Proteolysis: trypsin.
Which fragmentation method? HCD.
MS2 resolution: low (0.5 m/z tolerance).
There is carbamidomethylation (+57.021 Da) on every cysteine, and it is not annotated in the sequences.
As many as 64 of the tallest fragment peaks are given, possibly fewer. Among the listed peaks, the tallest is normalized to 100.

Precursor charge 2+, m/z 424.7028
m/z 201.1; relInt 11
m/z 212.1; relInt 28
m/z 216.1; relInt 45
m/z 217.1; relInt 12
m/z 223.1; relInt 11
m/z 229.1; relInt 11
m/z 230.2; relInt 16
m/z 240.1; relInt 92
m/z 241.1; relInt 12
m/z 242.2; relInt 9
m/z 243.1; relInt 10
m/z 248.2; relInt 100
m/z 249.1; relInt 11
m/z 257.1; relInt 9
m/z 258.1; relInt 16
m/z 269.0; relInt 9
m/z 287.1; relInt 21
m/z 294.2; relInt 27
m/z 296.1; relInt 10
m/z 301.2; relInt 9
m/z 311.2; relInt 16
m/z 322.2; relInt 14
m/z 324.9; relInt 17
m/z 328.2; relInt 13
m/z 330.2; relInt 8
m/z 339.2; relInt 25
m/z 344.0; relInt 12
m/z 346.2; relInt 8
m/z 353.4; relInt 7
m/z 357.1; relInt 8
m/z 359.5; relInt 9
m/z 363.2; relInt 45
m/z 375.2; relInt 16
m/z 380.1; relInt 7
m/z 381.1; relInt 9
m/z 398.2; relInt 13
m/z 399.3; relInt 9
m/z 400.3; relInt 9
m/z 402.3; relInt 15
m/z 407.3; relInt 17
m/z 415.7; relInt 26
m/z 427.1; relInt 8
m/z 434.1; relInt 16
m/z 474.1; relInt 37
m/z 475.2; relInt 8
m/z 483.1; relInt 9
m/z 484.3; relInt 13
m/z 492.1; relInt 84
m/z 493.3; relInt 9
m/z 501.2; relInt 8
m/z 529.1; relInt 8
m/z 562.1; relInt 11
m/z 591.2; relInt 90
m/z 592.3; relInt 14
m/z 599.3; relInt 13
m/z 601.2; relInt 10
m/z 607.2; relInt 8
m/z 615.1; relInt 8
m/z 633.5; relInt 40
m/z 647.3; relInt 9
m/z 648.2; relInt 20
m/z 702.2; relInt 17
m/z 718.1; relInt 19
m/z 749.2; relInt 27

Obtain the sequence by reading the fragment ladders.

The precursor m/z of 424.7028 at charge 2+ translates to a neutral mass of 847.391 Da.

y ions in order from the C-terminus, measured from water plus a proton (19.018):
y2 248.2: +229.2 = possibly D + N, or K/Q + T (order not shown)
y3 363.2: +115.0 = D
y4 492.1: +128.9 = E
y5 591.2: +99.1 = V
Delta mass, final y ion to intact peptide (MH+): 257.2 = possibly A + W, or C(+57.02) + P, or E + K/Q, or R + T (order not shown)

b series (read from the N-terminus; start 1.007, a proton):
b2 258.1: +257.1 = possibly A + W, or C(+57.02) + P, or E + K/Q, or R + T (order not shown)
b3 357.1: +99.0 = V
b5 601.2: +244.1 = possibly D + E, or F + P, or L/I + M, or M(+15.99) + P (order not shown)
b6 702.2: +101.0 = T
Taking water and the last b ion from MH+ leaves 128.2 = K/Q

Reading, N- to C-terminus: [257.1 Da]VEDT(K/Q) (unresolved stretches are given as masses).

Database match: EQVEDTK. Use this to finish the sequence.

The gap of 257.1 is EQ, calculated 257.101.
Its calculated mass is 847.392 Da, and the precursor gives 847.391.

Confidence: firm
Matched peaks:
  248.2 y2
  240.1 b2-H2O
  591.2 y5
  492.1 y4
  363.2 y3
  415.7 prec-H2O++
  339.2 b3-H2O
  702.2 b6
  258.1 b2
  592.3 y5 13C
  296.1 y5++
  601.2 b5
  493.3 y4 13C
  357.1 b3
  346.2 y3-NH3